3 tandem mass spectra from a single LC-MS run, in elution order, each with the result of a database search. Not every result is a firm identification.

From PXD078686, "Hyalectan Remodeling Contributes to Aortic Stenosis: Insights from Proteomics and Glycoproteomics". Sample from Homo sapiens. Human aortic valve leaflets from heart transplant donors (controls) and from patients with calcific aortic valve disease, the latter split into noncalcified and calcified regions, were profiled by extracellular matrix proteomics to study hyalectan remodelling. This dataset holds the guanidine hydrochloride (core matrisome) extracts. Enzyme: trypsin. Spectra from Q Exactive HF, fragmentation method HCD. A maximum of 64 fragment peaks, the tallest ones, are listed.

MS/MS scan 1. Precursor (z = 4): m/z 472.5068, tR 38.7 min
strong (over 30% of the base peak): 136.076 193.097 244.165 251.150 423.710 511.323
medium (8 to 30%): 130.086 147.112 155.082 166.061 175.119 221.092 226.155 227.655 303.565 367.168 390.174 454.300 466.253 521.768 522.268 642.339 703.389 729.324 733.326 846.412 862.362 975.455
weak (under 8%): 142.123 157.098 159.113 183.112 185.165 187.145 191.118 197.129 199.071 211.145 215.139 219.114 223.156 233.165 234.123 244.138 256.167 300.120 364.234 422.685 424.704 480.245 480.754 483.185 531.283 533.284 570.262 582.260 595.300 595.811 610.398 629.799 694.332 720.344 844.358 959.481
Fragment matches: no assignments
Candidate sequences: unknown

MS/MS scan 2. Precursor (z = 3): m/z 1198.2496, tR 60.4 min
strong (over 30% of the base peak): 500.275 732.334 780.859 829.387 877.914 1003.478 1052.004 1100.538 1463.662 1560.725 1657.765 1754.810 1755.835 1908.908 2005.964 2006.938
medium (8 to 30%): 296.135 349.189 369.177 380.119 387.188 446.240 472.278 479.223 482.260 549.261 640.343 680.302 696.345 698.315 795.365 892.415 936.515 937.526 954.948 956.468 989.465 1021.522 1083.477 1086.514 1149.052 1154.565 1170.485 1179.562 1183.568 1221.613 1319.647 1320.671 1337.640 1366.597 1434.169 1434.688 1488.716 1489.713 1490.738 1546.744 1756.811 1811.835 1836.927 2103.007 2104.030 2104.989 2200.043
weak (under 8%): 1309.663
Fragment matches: no assignments
Candidate sequences: unassigned

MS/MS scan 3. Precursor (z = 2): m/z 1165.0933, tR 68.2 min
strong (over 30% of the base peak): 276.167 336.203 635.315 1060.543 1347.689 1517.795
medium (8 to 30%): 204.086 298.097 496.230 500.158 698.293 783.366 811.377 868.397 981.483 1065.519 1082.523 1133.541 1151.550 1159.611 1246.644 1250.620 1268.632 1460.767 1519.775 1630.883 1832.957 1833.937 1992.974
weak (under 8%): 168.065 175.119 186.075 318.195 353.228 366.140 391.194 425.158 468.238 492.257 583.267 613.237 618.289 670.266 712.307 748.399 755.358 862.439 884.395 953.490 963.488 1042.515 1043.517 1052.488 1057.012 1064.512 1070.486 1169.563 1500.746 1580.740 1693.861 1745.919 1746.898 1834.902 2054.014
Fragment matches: no assignments
Candidate sequences: not identified